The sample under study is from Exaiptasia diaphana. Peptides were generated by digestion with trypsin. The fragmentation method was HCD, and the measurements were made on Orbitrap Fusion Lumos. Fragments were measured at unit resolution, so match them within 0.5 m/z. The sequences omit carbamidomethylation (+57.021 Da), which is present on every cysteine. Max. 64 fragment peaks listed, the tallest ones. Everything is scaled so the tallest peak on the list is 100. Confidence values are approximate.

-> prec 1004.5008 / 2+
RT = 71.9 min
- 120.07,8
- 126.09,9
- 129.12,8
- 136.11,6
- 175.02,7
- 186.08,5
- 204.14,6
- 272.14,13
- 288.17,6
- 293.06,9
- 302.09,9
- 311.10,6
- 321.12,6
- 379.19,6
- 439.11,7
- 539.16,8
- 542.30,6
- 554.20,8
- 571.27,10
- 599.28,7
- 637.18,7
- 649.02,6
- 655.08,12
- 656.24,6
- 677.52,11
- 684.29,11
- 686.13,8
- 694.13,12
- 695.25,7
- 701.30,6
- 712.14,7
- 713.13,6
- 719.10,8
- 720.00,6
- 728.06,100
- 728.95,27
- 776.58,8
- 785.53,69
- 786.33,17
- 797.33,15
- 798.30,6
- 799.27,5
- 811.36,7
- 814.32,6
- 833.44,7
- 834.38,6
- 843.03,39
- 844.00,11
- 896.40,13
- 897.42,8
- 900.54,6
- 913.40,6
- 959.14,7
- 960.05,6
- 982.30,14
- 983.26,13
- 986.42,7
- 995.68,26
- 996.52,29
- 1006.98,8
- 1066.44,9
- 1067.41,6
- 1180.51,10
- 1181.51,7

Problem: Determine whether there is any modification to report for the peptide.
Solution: Yes, report cyclisation to pyroglutamate on the N-terminus.

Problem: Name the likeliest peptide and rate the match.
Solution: [-17.0265]-QPDDDTGVNGIVLLCRPR, probability 0.99

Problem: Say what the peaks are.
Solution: 175.02 (y1), 272.14 (y2), 439.11 (b4), 542.30 (y9^2), 554.20 (b5), 571.27 (y4-17), 599.28 (y10^2), 637.18 (b6-18), 649.02 (y11^2), 655.08 (b6), 656.24 (b6 isotope), 677.52 (y12^2), 684.29 (a7 or y5-17), 694.13 (b7-18), 701.30 (y5), 712.14 (b7), 728.06 (y13^2), 785.53 (y14^2), 797.33 (y6-17), 798.30 (y6-17 isotope), 811.36 (b8), 814.32 (y6), 843.03 (y15^2), 896.40 (y7-17), 897.42 (y7-17 isotope), 900.54 (y16^2), 913.40 (y7), 982.30 (b10), 995.68 (precursor-18^2), 1066.44 (y9-17), 1180.51 (y10-17), 1181.51 (y10-17 isotope)

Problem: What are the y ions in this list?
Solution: y1, y2, y5, y6, y7, y9, y10, y11, y12, y13, y14, y15 and y16.

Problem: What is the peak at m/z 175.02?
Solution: The peak at m/z 175.02 comes from y1, that is, the last residue (R), charge 1+.

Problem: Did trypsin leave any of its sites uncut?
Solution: The peptide contains none.